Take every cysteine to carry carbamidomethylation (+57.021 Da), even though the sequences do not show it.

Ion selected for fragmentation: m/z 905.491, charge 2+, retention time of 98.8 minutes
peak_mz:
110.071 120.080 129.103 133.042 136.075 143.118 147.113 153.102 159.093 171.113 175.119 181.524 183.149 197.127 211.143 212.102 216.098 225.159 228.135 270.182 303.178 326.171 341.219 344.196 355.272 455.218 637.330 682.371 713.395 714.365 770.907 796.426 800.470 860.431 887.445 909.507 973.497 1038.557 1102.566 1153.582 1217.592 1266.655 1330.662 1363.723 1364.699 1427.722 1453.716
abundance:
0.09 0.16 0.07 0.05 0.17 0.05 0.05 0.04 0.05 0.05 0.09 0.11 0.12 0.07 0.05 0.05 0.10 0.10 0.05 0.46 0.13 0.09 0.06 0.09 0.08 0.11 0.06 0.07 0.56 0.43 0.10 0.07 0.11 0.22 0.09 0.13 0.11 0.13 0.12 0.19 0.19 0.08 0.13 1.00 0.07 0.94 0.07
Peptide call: VGILPLDELM[+15.9949]PALEQR - 0.99
Modifications: oxidation on M10
Calculated monoisotopic mass: 1808.9706 Da
Share of listed intensity explained: 71%
Backbone bonds with an ion: 9 of 15
Protein: Lipase maturation factor 2 (TGME49_222410, A0A125YYE1)
Position in protein: 157-172
Residues the ladder does not order: V1-I3, E8-L9, P11-E14
Peak assignments: 1363.723 (y12-CH4SO) | 1427.722 (y12) | 713.395 (y6) | 270.182 (b3) | 714.365 (y12++) | 860.431 (y7) | 1153.582 (y10-CH4SO) | 1217.592 (y10) | 1038.557 (y9-CH4SO) | 303.178 (y2) | 1330.662 (y11) | 1102.566 (y9) | 183.149 (internal LP-CO) | 455.218 (internal PLDE) | 770.907 (y13++) | 326.171 (internal PLD) | 175.119 (y1) | 129.103 (a2) | 171.113 (internal GI) | 211.143 (internal LP) | 143.118 (internal GI-CO)

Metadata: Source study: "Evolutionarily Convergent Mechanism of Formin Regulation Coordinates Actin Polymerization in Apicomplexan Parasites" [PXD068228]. The sample derives from Toxoplasma gondii ME49. Experimental condition: strain: ME49; extract: in-gel tryptic digest. The digesting enzyme was trypsin. Run on Orbitrap Eclipse.